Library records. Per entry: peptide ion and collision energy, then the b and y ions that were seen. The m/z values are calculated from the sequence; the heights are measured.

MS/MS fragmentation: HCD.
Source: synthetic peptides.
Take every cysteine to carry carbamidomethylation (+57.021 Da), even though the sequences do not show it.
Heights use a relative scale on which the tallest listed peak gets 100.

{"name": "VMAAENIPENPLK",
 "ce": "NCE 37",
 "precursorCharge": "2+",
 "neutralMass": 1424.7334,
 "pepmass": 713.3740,
 "peakList": [[697.388, 100, "y6"], [231.116, 53, "b2"], [357.250, 44, "y3"], [147.113, 34, "y1"], [471.293, 23, "y4"], [302.153, 21, "b3"], [260.197, 14, "y2"], [924.515, 10, "y8"], [1195.632, 10, "y11"], [810.472, 10, "y7"], [1124.595, 9, "y10"], [600.335, 8, "y5"], [1053.557, 8, "y9"]]}

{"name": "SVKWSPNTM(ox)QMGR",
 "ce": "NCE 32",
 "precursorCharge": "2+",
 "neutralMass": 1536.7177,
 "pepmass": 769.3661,
 "peakList": [[950.418, 100, "y8"], [1037.450, 99, "y9"], [1223.530, 65, "y10"], [501.282, 58, "b4"], [676.316, 53, "y11^2"], [175.119, 46, "y1"], [653.800, 30, "b11^2"], [187.108, 23, "b2"], [588.314, 21, "b5"]]}

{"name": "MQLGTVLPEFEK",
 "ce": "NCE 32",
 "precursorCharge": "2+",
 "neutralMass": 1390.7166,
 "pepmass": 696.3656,
 "peakList": [[649.319, 100, "y5"], [260.106, 91, "b2"], [1019.541, 26, "y9"], [1132.625, 24, "y10"], [762.403, 24, "y6"], [423.224, 20, "y3"], [147.113, 11, "y1"], [373.190, 10, "b3"], [861.472, 9, "y7"], [962.519, 6, "y8"], [276.155, 5, "y2"], [552.266, 4, "y4"], [630.328, 2, "b6"], [531.260, 1, "b5"], [430.212, 1, "b4"], [743.412, 1, "b7"]]}

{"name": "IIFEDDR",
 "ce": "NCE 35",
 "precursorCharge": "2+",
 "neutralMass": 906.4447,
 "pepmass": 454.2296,
 "peakList": [[681.284, 100, "y5"], [290.146, 48, "y2"], [175.119, 26, "y1"], [794.368, 18, "y6"], [534.215, 14, "y4"], [405.173, 13, "y3"], [227.175, 11, "b2"], [341.146, 1, "y5^2"]]}

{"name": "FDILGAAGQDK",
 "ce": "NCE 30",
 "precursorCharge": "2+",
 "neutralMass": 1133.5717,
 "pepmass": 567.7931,
 "peakList": [[646.315, 100, "y7"], [759.400, 59, "y8"], [376.187, 37, "b3"], [263.103, 36, "b2"], [872.484, 16, "y9"], [147.113, 15, "y1"], [518.257, 14, "y5"], [447.220, 14, "y4"], [589.294, 12, "y6"], [987.511, 8, "y10"], [489.271, 4, "b4"], [617.329, 3, "b6"], [436.745, 2, "y9^2"], [380.203, 2, "y8^2"], [262.140, 2, "y2"]]}

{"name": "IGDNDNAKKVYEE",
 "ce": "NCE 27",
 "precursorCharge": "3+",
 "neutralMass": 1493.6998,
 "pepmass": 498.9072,
 "peakList": [[691.315, 100, "y12^2"], [662.804, 13, "y11^2"], [605.291, 7, "y10^2"], [171.113, 3, "b2"], [148.060, 3, "y1"], [440.166, 2, "y3"], [490.756, 2, "y8^2"], [277.103, 2, "y2"], [667.330, 1, "y5"], [548.269, 1, "y9^2"], [795.425, 1, "y6"], [674.331, 1, "b12^2"], [866.462, 1, "y7"], [980.505, 1, "y8"], [286.140, 1, "b3"], [515.210, 1, "b5"], [528.278, 1, "b10^2"], [433.735, 1, "y7^2"], [1095.532, 1, "y9"], [398.216, 1, "y6^2"], [400.183, 1, "b4"], [478.743, 1, "b9^2"]]}

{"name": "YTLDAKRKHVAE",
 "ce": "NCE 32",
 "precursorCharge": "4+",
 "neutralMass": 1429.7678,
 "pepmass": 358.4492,
 "peakList": [[148.060, 100, "y1"], [527.294, 67, "y9^2"], [219.098, 26, "y2"], [469.780, 22, "y8^2"], [265.118, 15, "b2"], [583.836, 14, "y10^2"], [739.421, 9, "y6"]]}